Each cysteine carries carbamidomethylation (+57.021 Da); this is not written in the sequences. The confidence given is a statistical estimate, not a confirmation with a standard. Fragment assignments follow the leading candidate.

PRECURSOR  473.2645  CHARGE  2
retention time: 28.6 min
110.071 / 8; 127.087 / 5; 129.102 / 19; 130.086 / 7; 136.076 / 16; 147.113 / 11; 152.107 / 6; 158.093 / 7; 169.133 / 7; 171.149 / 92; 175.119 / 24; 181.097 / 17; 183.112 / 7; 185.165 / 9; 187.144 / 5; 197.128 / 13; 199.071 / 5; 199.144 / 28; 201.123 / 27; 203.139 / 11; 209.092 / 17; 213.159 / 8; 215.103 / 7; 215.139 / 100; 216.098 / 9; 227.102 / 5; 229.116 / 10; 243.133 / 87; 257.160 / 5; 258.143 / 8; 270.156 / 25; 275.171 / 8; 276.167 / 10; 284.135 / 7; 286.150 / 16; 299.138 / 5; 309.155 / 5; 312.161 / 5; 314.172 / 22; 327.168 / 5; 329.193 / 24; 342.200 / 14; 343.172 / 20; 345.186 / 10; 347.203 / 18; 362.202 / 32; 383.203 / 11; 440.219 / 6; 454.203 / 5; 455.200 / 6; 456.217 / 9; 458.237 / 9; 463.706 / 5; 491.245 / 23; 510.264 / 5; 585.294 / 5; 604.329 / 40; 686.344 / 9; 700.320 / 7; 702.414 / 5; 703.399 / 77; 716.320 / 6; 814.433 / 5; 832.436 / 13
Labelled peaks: 147.113 (y1 +K), 275.171 (y2 +Q), 362.202 (y3 +S), 491.245 (y4 +Q[Deamidated]), 604.329 (y5 +L), 703.399 (y6 +V), 832.436 (y7 +E), 243.133 (b2 +LE), 342.200 (b3 +V), 129.102 (y1-H2O), 130.086 (y1-NH3), 257.160 (y2-H2O), 258.143 (y2-NH3), 814.433 (y7-H2O), 215.139 (a2), 185.165 (int VL-CO), 201.123 (int EV-CO), 213.159 (int VL), 216.098 (int SQ), 229.116 (int EV)
Likeliest peptide: LEVLQ[Deamidated]SQK
Confidence: 99%
Share of listed intensity explained: 49%
Backbone bonds with an ion: 7 of 7
Organism: Homo sapiens
Order taken from the database: none

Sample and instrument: In terms of species, the sample is from Homo sapiens. Digest: trypsin. How were the ions fragmented? By HCD.